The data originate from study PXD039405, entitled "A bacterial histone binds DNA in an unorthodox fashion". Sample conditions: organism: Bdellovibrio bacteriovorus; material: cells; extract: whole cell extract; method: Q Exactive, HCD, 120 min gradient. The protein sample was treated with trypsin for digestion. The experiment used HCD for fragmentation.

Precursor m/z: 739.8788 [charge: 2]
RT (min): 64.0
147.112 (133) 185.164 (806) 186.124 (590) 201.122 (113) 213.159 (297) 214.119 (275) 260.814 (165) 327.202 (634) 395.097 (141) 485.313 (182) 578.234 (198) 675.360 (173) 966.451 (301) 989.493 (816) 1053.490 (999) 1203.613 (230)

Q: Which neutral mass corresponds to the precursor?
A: 1477.743 Da, obtained as 2 × (m/z − 1.00728).

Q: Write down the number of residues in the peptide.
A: 14 residues long.

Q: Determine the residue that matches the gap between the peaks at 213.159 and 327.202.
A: Taking the difference yields 114.043, in agreement with asparagine (N), residue mass 114.043.

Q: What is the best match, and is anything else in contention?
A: IVNVSSGM(ox)AQLSEK (prob. 0.99)

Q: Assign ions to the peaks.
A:
147.112 → y1
675.360 → y6
966.451 → y9
1053.490 → y10
213.159 → b2
327.202 → b3
1203.613 → b12
185.164 → a2
186.124 → internal-VN-CO
201.122 → internal-LS
214.119 → internal-VN

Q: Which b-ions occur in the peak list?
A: b2, b3 and b12.

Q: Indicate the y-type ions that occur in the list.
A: y1, y6, y9 and y10.